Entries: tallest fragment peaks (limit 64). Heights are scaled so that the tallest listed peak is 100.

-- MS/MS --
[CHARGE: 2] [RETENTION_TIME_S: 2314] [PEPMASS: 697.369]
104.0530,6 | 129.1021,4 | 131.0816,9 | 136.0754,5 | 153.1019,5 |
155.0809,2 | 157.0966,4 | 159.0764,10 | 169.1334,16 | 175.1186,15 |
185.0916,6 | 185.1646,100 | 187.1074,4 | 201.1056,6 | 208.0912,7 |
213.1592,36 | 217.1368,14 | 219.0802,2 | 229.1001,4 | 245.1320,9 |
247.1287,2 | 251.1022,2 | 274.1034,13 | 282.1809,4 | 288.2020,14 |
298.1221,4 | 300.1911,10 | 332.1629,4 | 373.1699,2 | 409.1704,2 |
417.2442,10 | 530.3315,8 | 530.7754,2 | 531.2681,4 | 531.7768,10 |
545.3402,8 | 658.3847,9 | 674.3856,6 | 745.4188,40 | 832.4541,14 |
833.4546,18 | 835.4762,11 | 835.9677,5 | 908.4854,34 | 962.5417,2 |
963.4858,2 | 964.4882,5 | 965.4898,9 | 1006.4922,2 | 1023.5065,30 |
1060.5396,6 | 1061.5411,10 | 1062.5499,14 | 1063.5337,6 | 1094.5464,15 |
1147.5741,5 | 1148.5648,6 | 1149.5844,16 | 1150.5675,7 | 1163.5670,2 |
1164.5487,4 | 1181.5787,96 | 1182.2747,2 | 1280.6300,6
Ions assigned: {"y1 +R": 175.1186, "y2 +L": 288.2020, "y3 +E": 417.2442, "y4 +I": 530.3315, "y5 +Q": 658.3847, "y6 +S": 745.4188, "y7 +Y": 908.4854, "y8 +D": 1023.5065, "y9 +A": 1094.5464, "y10 +S": 1181.5787, "b2 +IV": 213.1592, "b3 +S": 300.1911, "y10-18": 1163.5670, "y10-17": 1164.5487, "b3-18": 282.1809, "a2": 185.1646, "int SA-28": 131.0816, "int SA": 159.0764, "int VS": 187.1074, "int YS": 251.1022, "int SAD": 274.1034, "int VSAD": 373.1699, "imm(Y)": 136.0754}
Match: IVSADYSQIELR (prob. 99%)
Share of listed intensity explained: 63%; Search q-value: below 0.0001; Order taken from the database: I1-V2
Another precursor seems to contribute: LMSPMSAEATVVR, charge 2, m/z 696.36; its peaks: b2 245.1320, b3 332.1629, y5 545.3402, y6 674.3856, y8 832.4541, y9 963.4858, y10 1060.5396, y11 1147.5741

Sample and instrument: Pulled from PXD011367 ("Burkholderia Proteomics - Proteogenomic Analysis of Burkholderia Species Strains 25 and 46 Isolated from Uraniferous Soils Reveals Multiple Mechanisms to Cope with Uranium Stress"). Taxonomy: Burkholderia sp. H5.7(2011). The digest was prepared with trypsin. Measured on Q Exactive.